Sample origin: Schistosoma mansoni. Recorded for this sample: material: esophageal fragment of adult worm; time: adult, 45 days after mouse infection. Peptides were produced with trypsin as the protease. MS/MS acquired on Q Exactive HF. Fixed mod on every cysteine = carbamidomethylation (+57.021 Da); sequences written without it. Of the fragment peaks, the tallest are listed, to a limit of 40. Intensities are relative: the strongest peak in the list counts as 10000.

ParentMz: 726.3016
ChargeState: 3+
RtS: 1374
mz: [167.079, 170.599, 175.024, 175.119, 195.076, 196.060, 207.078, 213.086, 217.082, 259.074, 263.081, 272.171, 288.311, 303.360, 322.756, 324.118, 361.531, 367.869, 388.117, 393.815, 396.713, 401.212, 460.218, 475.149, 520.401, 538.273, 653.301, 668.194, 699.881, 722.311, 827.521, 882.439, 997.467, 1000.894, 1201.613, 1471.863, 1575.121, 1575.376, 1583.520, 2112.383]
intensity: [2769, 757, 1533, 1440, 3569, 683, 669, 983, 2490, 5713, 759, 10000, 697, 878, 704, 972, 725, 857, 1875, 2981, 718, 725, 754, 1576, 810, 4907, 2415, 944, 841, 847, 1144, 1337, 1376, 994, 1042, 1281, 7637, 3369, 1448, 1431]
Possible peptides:
1) EM[Oxidation]ESELSENDDTKDHEPR - 90%
Monoisotopic mass: 2175.8862 Da
Backbone bonds with an ion: 7 of 17
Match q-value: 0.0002
Source protein: dTMP kinase (C4PXA6)
Residues: 178-195
Organism: Schistosoma mansoni
Precursor neutral mass: 2175.883 Da
Residues whose order the peaks leave open: E1-D10, T12-K13
Matched peaks: y1 +R = 175.119; y2 +P = 272.171; y3 +E = 401.212; y4 +H = 538.273; y5 +D = 653.301; y7 +TK = 882.439; y8 +D = 997.467; b2-CH4SO = 213.086; b2-H2O = 259.074; b3-H2O = 388.117; b4-H2O = 475.149; internal ES = 217.082